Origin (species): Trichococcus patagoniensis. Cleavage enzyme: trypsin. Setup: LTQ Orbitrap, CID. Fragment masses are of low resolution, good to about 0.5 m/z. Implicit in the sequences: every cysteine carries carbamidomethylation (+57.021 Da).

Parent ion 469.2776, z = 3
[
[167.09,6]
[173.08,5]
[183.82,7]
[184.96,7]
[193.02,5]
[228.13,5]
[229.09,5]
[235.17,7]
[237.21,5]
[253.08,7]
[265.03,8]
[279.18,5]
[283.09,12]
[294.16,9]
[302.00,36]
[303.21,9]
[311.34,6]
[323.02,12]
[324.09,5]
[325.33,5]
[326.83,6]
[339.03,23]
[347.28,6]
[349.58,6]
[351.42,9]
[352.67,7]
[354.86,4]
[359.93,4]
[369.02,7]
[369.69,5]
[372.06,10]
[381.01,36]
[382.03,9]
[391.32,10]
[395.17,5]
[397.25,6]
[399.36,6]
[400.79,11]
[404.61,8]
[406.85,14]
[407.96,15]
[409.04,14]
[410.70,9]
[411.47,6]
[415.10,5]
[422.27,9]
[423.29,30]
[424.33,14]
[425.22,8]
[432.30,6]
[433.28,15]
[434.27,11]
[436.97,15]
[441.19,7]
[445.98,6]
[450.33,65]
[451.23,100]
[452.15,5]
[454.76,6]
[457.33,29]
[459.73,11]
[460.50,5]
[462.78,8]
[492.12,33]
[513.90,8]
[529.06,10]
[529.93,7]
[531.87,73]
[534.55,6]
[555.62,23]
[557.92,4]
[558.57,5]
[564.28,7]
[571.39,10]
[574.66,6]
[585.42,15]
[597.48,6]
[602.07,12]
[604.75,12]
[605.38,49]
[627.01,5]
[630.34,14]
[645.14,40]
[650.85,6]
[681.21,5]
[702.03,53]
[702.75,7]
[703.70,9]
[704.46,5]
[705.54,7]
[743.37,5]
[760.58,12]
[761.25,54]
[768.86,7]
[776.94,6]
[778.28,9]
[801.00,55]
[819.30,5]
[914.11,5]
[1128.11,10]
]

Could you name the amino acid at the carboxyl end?
Lysine, symbol K.

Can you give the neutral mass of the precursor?
The m/z less the proton mass (1.00728), all multiplied by 3, is 1404.811 Da.

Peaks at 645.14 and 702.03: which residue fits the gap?
Observed difference: 56.89. Matching residue: glycine (G). Residue mass: 57.02.

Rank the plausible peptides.
- VFGDLIGVLTLMK: very strong, 99%

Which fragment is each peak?
b5 531.87; y7 761.25; b7 702.03; y5 605.38; b6 645.14; y7 2+ 381.01; y4 492.12; b11-H2O 2+ 555.62; b12 2+ 630.34; b6 2+ 323.02; y7-H2O 2+ 372.06; b7 2+ 351.42; y6 2+ 352.67

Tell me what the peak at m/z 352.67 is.
m/z 352.67 represents y6 2+, namely the last 6 residues (VLTLMK), charge 2+.

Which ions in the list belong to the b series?
b5, b6, b7 and b12.

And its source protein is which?
Argininosuccinate lyase (argH, A0A2T5IPF2), residues 299 to 311.

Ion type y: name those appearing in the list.
y4, y5, y6 and y7.